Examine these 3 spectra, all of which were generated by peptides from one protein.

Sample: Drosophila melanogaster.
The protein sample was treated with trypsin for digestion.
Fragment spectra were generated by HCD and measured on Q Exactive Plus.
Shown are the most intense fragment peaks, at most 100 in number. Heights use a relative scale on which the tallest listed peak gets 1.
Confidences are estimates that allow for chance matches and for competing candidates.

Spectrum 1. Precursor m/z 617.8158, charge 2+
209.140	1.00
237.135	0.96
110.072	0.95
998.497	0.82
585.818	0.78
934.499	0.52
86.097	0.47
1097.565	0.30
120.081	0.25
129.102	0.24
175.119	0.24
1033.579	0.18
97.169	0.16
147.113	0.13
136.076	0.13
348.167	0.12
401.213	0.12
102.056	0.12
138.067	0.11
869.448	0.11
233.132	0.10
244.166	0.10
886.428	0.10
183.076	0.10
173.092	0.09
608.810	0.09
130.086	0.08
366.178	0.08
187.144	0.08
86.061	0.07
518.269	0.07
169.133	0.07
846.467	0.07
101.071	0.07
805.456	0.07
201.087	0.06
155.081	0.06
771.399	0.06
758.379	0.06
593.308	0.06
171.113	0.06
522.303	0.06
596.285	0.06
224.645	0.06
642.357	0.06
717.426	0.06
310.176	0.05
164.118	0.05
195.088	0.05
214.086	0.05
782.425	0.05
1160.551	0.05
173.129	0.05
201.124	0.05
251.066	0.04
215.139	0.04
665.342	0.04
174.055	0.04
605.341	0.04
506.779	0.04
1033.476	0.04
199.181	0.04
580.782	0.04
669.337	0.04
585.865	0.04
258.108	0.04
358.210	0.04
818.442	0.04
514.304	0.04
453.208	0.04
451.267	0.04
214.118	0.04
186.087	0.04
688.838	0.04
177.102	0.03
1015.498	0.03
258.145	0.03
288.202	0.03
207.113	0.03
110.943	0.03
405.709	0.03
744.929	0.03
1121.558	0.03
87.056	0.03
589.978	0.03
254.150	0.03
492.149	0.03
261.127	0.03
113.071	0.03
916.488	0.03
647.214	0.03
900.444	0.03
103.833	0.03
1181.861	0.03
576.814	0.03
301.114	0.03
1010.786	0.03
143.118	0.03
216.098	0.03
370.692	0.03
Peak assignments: y1 +R 175.12; y2 +L 288.20; y3 +Y 451.27; y4 +A 522.30; y5 +M[Oxidation] 669.34; y6 +I 782.43; y7 +S 869.45; y8 +E 998.50; y9 +V 1097.57; b2 +HV 237.14; b3 +E 366.18; b4 +S 453.21; y5-CH4SO 605.34; y7-CH4SO 805.46; y8-CH4SO 934.50; b3-H2O 348.17; a2 209.14; prec-CH4SO 2+ 585.82; prec-H2O 2+ 608.81; internal SI-CO 173.13; internal SI 201.12; internal IM[Oxidation]-CO 233.13; internal IM[Oxidation] 261.13; imm L/I 86.10; imm E 102.06; imm H 110.07; imm Y 136.08
Rank 1: HVESIM[Oxidation]AYLR
P(correct): 99%
Could also be: nothing close

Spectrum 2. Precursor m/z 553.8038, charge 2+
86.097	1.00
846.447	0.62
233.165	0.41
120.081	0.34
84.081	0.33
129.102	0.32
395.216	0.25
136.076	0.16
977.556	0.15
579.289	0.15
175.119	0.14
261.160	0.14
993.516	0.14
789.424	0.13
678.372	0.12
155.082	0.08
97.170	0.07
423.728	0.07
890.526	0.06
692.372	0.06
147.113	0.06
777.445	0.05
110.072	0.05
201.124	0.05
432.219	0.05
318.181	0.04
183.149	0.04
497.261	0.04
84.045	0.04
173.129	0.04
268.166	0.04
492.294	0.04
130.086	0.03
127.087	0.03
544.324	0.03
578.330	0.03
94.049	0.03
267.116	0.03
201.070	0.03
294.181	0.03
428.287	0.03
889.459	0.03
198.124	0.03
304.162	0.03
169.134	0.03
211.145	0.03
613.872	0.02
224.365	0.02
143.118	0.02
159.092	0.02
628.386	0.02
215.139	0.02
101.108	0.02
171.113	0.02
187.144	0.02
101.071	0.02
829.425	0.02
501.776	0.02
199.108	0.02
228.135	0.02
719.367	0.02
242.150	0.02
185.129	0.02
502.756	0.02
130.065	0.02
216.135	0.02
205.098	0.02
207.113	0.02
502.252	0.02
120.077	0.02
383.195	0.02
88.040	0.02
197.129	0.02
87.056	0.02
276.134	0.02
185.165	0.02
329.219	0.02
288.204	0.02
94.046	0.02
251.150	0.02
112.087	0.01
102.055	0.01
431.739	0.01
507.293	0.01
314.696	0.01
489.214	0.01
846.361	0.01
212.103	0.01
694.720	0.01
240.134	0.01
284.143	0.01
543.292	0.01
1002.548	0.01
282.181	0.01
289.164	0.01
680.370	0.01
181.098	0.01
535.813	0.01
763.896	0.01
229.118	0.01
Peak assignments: y1 +R 175.12; y2 +E 304.16; y3 +Q 432.22; y4 +F 579.29; y5 +L 692.37; y6 +P 789.42; y6 2+ 395.22; y7 +G 846.45; y7 2+ 423.73; y8 +F 993.52; y8 2+ 497.26; b2 +IF 261.16; b3 +G 318.18; y7-NH3 829.43; a2 233.17; internal GP-CO 127.09; internal GP 155.08; internal PL-CO 183.15; internal FG 205.10; internal PL 211.15; internal GPL 268.17; internal FQ 276.13; imm E-H2O 84.05; imm L/I 86.10; imm Q 101.07; imm E 102.06; imm R-NH3 112.09; imm F 120.08
Rank 1: IFGPLFQER
P(correct): 99%
Could also be: nothing close

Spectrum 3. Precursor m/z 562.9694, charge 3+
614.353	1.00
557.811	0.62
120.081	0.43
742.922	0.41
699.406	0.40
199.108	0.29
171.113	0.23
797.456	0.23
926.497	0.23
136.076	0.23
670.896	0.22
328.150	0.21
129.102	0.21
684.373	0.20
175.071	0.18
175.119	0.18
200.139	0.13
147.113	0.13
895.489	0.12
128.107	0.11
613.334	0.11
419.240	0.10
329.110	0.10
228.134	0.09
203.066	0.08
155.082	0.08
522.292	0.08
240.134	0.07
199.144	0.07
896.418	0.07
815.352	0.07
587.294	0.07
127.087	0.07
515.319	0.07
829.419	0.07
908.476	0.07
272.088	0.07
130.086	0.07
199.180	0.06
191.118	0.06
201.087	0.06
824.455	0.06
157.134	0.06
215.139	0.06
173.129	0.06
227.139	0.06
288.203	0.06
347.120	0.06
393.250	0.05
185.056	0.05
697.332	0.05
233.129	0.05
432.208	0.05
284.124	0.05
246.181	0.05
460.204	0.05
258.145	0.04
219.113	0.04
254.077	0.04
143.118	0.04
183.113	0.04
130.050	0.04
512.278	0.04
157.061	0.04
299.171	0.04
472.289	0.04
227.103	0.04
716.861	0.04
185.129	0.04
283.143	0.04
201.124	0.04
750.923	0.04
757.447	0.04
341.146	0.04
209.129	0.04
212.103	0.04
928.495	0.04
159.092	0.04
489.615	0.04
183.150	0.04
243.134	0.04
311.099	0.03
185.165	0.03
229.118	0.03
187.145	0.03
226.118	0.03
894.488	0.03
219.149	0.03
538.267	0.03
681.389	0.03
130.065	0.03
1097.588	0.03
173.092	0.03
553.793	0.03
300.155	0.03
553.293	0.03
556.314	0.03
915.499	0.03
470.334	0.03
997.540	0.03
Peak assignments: y1 +R 175.12; y2 +I 288.20; y4 +PS 472.29; y9 2+ 522.29; y10 2+ +A 557.81; y11 2+ +L 614.35; y12 2+ +L 670.90; y13 2+ +G 699.41; y14 2+ +S 742.92; b2 +DS 203.07; b4 +SG 347.12; b5 +L 460.20; y4-NH3 2+ 228.13; y10-NH3 1097.59; b2-H2O 185.06; b3-H2O 272.09; b4-H2O 329.11; a2 175.07; a5 432.21; internal SGL-H2O 240.13; internal SGL 258.15; internal LAN 299.17
Rank 1: DSSGLLANMGLRPSIR
P(correct): 99%
Could also be: nothing close

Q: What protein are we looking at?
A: VWFA and cache domain-containing protein CG16868 (CG16868, Q5BI42).

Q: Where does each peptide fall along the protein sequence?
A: IFGPLFQER (541-549), HVESIMAYLR (791-800), DSSGLLANMGLRPSIR (801-816).

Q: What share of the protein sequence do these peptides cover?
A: 2%, that is 35 of 1449 residues.